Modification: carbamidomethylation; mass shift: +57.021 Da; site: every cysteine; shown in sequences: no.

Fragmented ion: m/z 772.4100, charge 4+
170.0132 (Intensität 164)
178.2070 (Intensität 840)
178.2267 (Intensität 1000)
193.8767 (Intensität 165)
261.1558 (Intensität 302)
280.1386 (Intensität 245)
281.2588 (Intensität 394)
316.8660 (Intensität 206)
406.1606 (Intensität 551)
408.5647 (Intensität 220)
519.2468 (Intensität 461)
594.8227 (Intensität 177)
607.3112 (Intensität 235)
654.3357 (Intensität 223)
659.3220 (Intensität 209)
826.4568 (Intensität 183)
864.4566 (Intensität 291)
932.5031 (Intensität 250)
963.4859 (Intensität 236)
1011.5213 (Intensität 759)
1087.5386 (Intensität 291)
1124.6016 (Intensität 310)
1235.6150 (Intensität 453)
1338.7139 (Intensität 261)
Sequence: LHQDLK[GG]SGEVTLAEIDVIFK[GG]DFVNK
Certainty: about even, 40%
Neutral mass: 3085.611 Da
Peaks accounted for: 261.1558 [y2], 864.4566 [y6], 1011.5213 [y7], 1124.6016 [y8], 408.5647 [y9^3], 1338.7139 [y10], 607.3112 [b5]

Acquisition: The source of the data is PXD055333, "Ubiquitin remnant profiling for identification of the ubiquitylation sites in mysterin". Organism: Homo sapiens. Sample conditions: strain: HEK293T; material: cells; genotype: mysterin RZ finger mutant (H4509A) overexpression; extract: K-ε-GG ubiquitin remnant peptide enrichment. The protease here was trypsin. Note that the data were acquired on Orbitrap Fusion Lumos with HCD fragmentation.